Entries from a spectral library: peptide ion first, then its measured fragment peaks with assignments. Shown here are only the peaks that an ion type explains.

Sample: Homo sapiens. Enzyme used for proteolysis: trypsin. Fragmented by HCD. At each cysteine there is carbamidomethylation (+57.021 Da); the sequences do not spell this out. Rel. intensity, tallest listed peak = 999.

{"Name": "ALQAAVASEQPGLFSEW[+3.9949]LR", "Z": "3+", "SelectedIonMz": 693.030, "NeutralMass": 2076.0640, "peakList": [[1108.580,999,"y9"],[841.423,610,"y6"],[554.794,440,"y9++"],[101.072,301,"Imm-Q"],[313.188,266,"b3"],[1011.525,226,"y8"],[120.081,197,"Imm-F"],[455.260,190,"b5"],[554.331,188,"b6"],[155.082,186,"int PG"],[157.134,170,"a2"],[175.119,136,"y1"],[185.128,126,"b2"],[954.512,126,"y7"],[384.226,126,"b4"],[268.166,116,"int PGL"],[242.150,113,"int LQ"],[189.087,111,"int SE-CO"],[625.370,107,"b7"],[102.056,102,"Imm-E"],[607.320,99,"y4"],[609.820,92,"y10-H2O++"],[217.082,88,"int SE"],[478.279,82,"y3"],[200.104,81,"int QA"],[345.142,67,"int SEQ"],[258.109,65,"int EQ"],[288.204,65,"y2"],[416.179,64,"int ASEQ"],[143.082,60,"int AA"]]}
Assignment confidence: 90%

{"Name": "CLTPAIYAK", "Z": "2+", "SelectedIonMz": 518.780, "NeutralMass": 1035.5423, "peakList": [[246.127,999,"a2"],[129.103,798,"y1-H2O"],[147.113,559,"y1"],[662.391,410,"y6"],[763.437,345,"y7"],[130.086,312,"y1-NH3"],[274.123,271,"b2"],[381.215,254,"y3"],[136.076,249,"Imm-Y"],[375.169,247,"b3"],[201.123,212,"y2-NH3"],[133.042,171,"a1"],[282.180,151,"int PAI"],[218.148,146,"y2"]]}
Assignment confidence: 99%

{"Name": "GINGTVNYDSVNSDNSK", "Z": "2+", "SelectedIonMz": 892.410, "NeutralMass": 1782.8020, "peakList": [[1242.517,999,"y11"],[965.416,908,"y9"],[664.291,717,"y6"],[1341.599,593,"y12"],[1128.494,562,"y10"],[850.388,515,"y8"],[550.245,466,"y5"],[171.112,433,"b2"],[143.118,428,"a2"],[348.187,333,"y3"]]}
Assignment confidence: 99%

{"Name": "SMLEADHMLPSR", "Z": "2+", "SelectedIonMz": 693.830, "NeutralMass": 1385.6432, "peakList": [[219.080,999,"b2"],[359.204,958,"y3"],[740.388,729,"y6"],[584.793,700,"y10++"],[1055.494,690,"y9"],[926.449,632,"y8"],[191.086,568,"a2"],[855.416,500,"y7"],[603.329,423,"y5"],[472.289,417,"y4"],[1168.574,413,"y10"],[684.825,343,"prec-H2O++"],[332.164,338,"b3"],[1028.455,325,"b9"],[175.119,278,"y1"],[650.313,244,"y11++"],[243.134,233,"int LE"],[915.371,204,"b8"],[215.140,198,"int LE-CO"],[370.697,183,"y6++"],[784.325,158,"b7"],[528.253,152,"y9++"],[110.072,142,"Imm-H"],[463.731,137,"y8++"],[519.246,125,"y9-H2O++"],[756.332,118,"a7"]]}
Assignment confidence: 99%